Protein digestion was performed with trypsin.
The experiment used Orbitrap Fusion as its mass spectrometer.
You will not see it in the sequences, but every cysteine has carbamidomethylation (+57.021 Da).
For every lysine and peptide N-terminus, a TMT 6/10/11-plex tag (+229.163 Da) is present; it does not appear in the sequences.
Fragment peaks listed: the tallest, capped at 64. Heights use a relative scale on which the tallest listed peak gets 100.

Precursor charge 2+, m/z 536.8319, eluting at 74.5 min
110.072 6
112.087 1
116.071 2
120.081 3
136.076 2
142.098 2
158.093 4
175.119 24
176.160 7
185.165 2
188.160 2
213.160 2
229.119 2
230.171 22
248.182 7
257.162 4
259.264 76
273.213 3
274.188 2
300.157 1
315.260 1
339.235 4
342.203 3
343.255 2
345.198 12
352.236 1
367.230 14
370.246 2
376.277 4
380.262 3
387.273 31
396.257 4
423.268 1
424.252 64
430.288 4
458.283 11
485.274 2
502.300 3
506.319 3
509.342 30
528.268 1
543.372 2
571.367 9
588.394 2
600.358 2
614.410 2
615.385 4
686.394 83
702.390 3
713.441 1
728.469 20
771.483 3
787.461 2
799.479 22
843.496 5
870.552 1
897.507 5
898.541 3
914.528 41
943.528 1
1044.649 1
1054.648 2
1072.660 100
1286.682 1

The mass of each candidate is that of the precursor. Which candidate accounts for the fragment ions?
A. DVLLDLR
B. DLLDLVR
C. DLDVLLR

B - DLLDLVR. Matched b and y ions per candidate: 4 for A, 12 for B and 6 for C.

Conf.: almost certain
Labelled peaks: 112.09: R-NH3 immonium, 158.09: y1-NH3, 175.12: y1, 230.17: tag ion, 257.16: y2-NH3, 274.19: y2, 342.20: int LLD, 345.20: b1, 370.25: y3-NH3, 387.27: y3, 430.29: a2, 458.28: b2, 485.27: y4-NH3, 502.30: y4, 543.37: a3, 571.37: b3, 615.39: y5, 686.39: b4, 728.47: y6, 771.48: a5, 799.48: b5, 870.55: a6, 898.54: b6, 1072.66: parent